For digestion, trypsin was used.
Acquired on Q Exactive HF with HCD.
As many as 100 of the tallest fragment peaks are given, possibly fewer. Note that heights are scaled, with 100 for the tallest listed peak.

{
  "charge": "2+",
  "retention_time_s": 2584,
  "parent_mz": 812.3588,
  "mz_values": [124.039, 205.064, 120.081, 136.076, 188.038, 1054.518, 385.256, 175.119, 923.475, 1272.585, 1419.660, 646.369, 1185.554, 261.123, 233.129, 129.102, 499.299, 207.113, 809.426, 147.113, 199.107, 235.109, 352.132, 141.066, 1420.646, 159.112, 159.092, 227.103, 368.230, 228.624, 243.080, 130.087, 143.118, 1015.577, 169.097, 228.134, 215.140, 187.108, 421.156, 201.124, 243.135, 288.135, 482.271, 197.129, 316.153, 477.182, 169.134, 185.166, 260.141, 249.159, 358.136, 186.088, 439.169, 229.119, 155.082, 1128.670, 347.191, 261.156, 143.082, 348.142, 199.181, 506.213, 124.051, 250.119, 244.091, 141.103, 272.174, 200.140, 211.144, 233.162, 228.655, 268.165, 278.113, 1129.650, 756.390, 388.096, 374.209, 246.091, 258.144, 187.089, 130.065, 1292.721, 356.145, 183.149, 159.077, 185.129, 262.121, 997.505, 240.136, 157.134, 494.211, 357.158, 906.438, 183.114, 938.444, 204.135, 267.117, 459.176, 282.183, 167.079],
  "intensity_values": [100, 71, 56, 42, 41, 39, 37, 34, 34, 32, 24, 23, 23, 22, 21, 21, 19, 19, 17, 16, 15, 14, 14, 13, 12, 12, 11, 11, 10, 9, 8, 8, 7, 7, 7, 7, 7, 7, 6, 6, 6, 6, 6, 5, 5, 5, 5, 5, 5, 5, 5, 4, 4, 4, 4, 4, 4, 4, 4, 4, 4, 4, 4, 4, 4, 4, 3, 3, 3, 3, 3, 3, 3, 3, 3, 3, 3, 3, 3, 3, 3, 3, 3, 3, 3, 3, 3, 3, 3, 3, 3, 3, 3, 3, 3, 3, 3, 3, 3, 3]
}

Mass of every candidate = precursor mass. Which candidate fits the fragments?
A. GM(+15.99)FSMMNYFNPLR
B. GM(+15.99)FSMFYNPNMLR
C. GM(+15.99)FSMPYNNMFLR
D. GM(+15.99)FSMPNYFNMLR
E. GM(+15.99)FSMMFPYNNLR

Choice A (GM(+15.99)FSMMNYFNPLR). How many b and y ions match? 13 for A, 8 for B, 8 for C, 8 for D and 9 for E.

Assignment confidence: near certain
What each peak is:
120.081 imm(F)
136.076 imm(Y)
141.066 b2-CH4SO
175.119 y1
183.149 int(PL-CO)
205.064 b2
207.113 int(FS-CO)
211.144 int(PL)
235.109 int(FS)
246.091 int(MN)
250.119 int(NY-CO)
262.121 int(FN)
278.113 int(NY)
288.135 b3-CH4SO
352.132 b3
368.230 y3-NH3
385.256 y3
421.156 b4-H2O
439.169 b4
482.271 y4-NH3
499.299 y4
646.369 y5
809.426 y6
906.438 y7-NH3
923.475 y7
1054.518 y8
1185.554 y9
1272.585 y10
1419.660 y11